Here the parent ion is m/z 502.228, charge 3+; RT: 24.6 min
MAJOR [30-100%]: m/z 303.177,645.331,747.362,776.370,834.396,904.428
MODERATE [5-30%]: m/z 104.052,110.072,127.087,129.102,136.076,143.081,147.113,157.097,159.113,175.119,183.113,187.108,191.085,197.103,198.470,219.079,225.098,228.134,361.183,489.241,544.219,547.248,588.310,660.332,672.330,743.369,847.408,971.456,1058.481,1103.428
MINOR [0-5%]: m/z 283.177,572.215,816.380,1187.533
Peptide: VSMESHSSLEDQR (prob. 99%)
Precursor neutral mass: 1503.662 Da
Order taken from the database: V1-S2, E10-D11
Fragment matches:
* 175.119 = y1
* 303.177 = y2
* 547.248 = y4
* 660.332 = y5
* 747.362 = y6
* 834.396 = y7
* 971.456 = y8
* 1058.481 = y9
* 1187.533 = y10
* 187.108 = b2
* 816.380 = y7-H2O
* 159.113 = a2
* 104.052 = imm M
* 110.072 = imm H
Probable second peptide in the scan: VGAMGVQGER [z=2] - b2 157.097, b3 228.134, y3 361.183, y4 489.241, y5 588.310, y6 645.331, y7 776.370, y8 847.408, y9 904.428

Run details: The sample is from Schistosoma mansoni. The protease here was trypsin.